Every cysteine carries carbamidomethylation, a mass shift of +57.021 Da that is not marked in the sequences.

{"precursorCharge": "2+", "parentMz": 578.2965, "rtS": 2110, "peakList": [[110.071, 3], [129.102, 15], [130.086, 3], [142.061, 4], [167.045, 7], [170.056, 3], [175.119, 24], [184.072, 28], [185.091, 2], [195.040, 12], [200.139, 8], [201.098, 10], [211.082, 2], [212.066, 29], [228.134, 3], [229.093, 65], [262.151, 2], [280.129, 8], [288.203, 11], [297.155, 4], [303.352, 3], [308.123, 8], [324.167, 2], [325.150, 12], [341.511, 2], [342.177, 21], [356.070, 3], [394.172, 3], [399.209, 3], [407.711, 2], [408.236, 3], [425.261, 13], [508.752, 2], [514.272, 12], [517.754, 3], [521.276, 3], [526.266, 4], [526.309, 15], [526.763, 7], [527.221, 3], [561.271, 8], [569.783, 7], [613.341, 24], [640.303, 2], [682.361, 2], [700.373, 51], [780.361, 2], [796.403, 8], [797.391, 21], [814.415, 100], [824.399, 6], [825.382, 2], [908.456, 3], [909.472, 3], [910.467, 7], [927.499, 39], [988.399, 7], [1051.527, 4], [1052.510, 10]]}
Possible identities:
  NNLNSSTHIR, 0.99
Modified residues: none | Calculated mass: 1154.5792 Da | Share of listed intensity explained: 72% | Backbone bonds with an ion: 9 of 9 | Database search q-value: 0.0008 | Observed mass: 1154.578 Da | Residues whose order the peaks leave open: none
Marked peaks: 110.071: imm H, 175.119: y1, 200.139: internal NL-CO, 201.098: a2, 211.082: b2-H2O, 212.066: b2-NH3, 228.134: internal NL, 229.093: b2, 288.203: y2, 324.167: b3-H2O, 325.150: b3-NH3, 342.177: b3, 407.711: y7++, 408.236: y3-NH3, 425.261: y3, 521.276: y9++, 526.309: y4, 569.783: precursor-NH3++, 613.341: y5, 682.361: y6-H2O, 700.373: y6, 796.403: y7-H2O, 797.391: y7-NH3, 814.415: y7, 910.467: y8-NH3, 927.499: y8

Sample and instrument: Recorded for this sample: organism: microbial mat metagenome (Epsilon- and Gammaproteobacteria); material: filamentous microbial biofilm; setting: shallow-water marine gas vent, about 3 m depth; extract: total protein, Laemmli buffer and urea, in-gel trypsin digest; method: label-free nanoLC-MS/MS, C18, Q Exactive HF, data-dependent acquisition. Proteolysis was carried out with trypsin.